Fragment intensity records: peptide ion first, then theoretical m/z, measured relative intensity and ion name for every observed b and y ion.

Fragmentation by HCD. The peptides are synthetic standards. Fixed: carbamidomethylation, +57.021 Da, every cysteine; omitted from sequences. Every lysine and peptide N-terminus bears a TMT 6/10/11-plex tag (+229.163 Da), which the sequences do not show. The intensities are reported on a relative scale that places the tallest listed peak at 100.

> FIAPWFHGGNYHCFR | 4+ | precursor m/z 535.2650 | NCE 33
> 175.119 8 = y1,
> 310.142 13 = y4^2,
> 322.187 8 = y2,
> 377.239 15 = b1,
> 383.167 33 = y9^3,
> 391.674 4 = y5^2,
> 432.189 12 = y10^3,
> 448.695 1 = y6^2,
> 477.206 4 = y7^2,
> 482.218 40 = y3,
> 490.323 39 = b2,
> 494.216 1 = y11^3,
> 505.717 45 = y8^2,
> 526.567 15 = y12^3,
> 550.246 1 = y13^3,
> 552.947 1 = b12^3,
> 561.360 100 = b3,
> 564.813 4 = b7^2,
> 574.246 85 = y9^2,
> 593.324 3 = b8^2,
> 619.277 16 = y4,
> 621.835 2 = b9^2,
> 647.780 23 = y10^2,
> 658.413 4 = b4,
> 678.856 13 = b10^2,
> 740.820 8 = y11^2,
> 760.388 8 = b11^2,
> 782.340 4 = y5,
> 789.346 7 = y12^2,
> 824.865 2 = y13^2,
> 844.492 17 = b5,
> 896.383 1 = y6,
> 953.405 5 = y7,
> 991.560 7 = b6,
> 1010.426 16 = y8,
> 1147.485 1 = y9

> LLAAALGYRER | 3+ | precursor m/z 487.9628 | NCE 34
> 175.119 60 = y1,
> 304.162 9 = y2,
> 340.677 9 = y5^2,
> 343.254 18 = b1,
> 397.219 16 = y6^2,
> 432.738 8 = y7^2,
> 456.338 20 = b2,
> 460.263 4 = y3,
> 468.257 6 = y8^2,
> 503.775 11 = y9^2,
> 527.375 53 = b3,
> 560.317 45 = y10^2,
> 579.863 22 = b9^2,
> 598.413 90 = b4,
> 623.326 4 = y4,
> 644.385 57 = b10^2,
> 669.450 100 = b5,
> 680.347 26 = y5,
> 782.534 5 = b6,
> 793.432 6 = y6,
> 839.555 7 = b7,
> 864.469 3 = y7,
> 935.506 4 = y8

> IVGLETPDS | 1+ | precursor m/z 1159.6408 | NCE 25
> 318.130 6 = y3,
> 343.254 18 = b1,
> 419.177 3 = y4,
> 442.323 28 = b2,
> 499.344 12 = b3,
> 612.428 26 = b4,
> 718.325 1 = y7,
> 741.471 58 = b5,
> 817.394 6 = y8,
> 842.518 100 = b6,
> 1054.598 28 = b8

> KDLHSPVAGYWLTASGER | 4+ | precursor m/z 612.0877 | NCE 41
> 175.119 44 = y1,
> 304.162 4 = y2,
> 318.204 6 = b4^3,
> 347.215 12 = b5^3,
> 351.731 33 = b2^2,
> 361.183 10 = y3,
> 379.566 18 = b6^3,
> 408.273 12 = b3^2,
> 412.589 6 = b7^3,
> 436.268 3 = b8^3,
> 448.215 31 = y4,
> 455.275 6 = b9^3,
> 476.803 42 = b4^2,
> 519.252 41 = y5,
> 520.319 100 = b5^2,
> 568.845 23 = b6^2,
> 587.428 4 = b1,
> 618.379 39 = b7^2,
> 620.300 93 = y6,
> 653.898 29 = b8^2,
> 682.409 60 = b9^2,
> 702.455 23 = b2,
> 733.384 42 = y7,
> 763.940 23 = b10^2,
> 815.539 5 = b3,
> 919.463 12 = y8,
> 952.598 8 = b4,
> 1039.630 9 = b5

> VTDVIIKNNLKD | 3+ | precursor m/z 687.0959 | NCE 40
> 329.239 48 = b1,
> 430.286 12 = b2,
> 491.303 28 = y2,
> 545.313 100 = b3,
> 595.369 17 = y6^2,
> 604.387 14 = y3,
> 614.407 16 = b7^2,
> 644.382 47 = b4,
> 651.911 14 = y7^2,
> 671.429 10 = b8^2,
> 708.453 12 = y8^2,
> 718.430 19 = y4,
> 728.450 19 = b9^2,
> 757.466 41 = b5,
> 757.987 24 = y9^2,
> 784.992 10 = b10^2,
> 832.473 22 = y5,
> 866.024 22 = y11^2,
> 870.550 21 = b6,
> 1189.730 9 = y6,
> 1302.815 5 = y7,
> 1415.899 3 = y8

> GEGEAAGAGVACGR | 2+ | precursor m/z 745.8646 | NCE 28
> 175.119 32 = y1,
> 232.140 18 = y2,
> 287.192 23 = b1,
> 392.171 19 = y3,
> 416.234 78 = b2,
> 463.208 26 = y4,
> 473.256 12 = b3,
> 602.298 95 = b4,
> 619.298 24 = y6,
> 673.335 43 = b5,
> 690.335 14 = y7,
> 744.373 74 = b6,
> 747.357 69 = y8,
> 801.394 25 = b7,
> 818.394 52 = y9,
> 872.431 38 = b8,
> 889.431 100 = y10,
> 929.453 32 = b9,
> 1018.473 15 = y11,
> 1028.521 68 = b10,
> 1075.495 74 = y12,
> 1099.558 45 = b11,
> 1204.537 15 = y13,
> 1259.589 12 = b12,
> 1316.610 15 = b13